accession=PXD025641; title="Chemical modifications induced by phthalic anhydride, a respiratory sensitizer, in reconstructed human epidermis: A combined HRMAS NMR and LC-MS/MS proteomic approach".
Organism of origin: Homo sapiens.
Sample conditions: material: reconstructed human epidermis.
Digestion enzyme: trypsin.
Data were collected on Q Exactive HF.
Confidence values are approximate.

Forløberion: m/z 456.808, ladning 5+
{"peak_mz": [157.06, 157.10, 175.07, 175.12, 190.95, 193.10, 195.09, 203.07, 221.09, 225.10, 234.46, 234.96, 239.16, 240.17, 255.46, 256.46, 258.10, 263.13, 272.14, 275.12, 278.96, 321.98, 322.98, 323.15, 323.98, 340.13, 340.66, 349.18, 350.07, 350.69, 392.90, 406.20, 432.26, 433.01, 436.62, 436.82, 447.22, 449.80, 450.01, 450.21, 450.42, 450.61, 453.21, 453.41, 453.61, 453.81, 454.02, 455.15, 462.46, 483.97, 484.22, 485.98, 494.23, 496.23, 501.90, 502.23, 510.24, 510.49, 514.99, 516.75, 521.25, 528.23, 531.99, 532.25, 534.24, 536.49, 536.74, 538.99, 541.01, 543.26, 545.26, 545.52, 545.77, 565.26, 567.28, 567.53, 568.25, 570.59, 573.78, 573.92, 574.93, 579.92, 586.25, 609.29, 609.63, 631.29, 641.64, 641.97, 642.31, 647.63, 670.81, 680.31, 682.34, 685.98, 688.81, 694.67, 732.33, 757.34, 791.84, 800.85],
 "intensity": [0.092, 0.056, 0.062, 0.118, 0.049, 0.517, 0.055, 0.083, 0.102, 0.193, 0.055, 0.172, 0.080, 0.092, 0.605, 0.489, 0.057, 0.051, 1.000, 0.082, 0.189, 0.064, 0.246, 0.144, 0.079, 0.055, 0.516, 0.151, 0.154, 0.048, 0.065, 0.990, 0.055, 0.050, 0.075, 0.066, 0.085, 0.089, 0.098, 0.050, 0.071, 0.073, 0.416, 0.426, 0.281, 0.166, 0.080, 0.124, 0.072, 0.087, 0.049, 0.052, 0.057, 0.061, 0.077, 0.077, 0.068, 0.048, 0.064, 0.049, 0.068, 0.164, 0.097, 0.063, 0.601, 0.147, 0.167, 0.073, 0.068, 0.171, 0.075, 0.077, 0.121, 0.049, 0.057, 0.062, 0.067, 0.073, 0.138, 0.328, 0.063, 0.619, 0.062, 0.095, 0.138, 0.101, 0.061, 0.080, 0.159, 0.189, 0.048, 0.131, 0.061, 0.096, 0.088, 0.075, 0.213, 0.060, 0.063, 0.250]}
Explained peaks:
| m/z | ion |
|---|---|
| 175.12 | y1+ |
| 349.18 | y3+ |
| 406.20 | y4+ |
| 543.26 | y5+ |
| 272.14 | y5++ |
| 340.66 | y6++ |
| 670.81 | y13++ |
| 609.29 | y17+++ |
| 647.63 | y18+++ |
| 685.98 | y19+++ |
| 225.10 | b2+ |
| 340.13 | b3+ |
| 455.15 | b4+ |
| 586.25 | b11++ |
| 800.85 | b15++ |
| 534.24 | b15+++ |
| 579.92 | b16+++ |
| 263.13 | y5-H2O++ |
| 791.84 | b15-H2O++ |
| 453.21 | p-H2O^5 |
| 453.41 | p-NH3^5 |
| 157.06 | int(SS-H2O) |
| 175.07 | int(SS) |
| 195.09 | int(HG) |
| 203.07 | int(SD) |
| 275.12 | int(HH) |
| 496.23 | int(SRN(deam)H) |
| 453.61 | p-NH3^5 iso1 |
| 453.81 | p-NH3^5 iso2 |
| 609.63 | y17+++ iso1 |
Sequence: HSDDSERLSGSASRN(deam)HHGSSR, probability 90% / HSDDSERLSGSASR(cit)NHHGSSR, probability 5%
Same sequence; the site is what is uncertain.
Modifications: deamidation on N15 | Share of listed intensity explained: 48%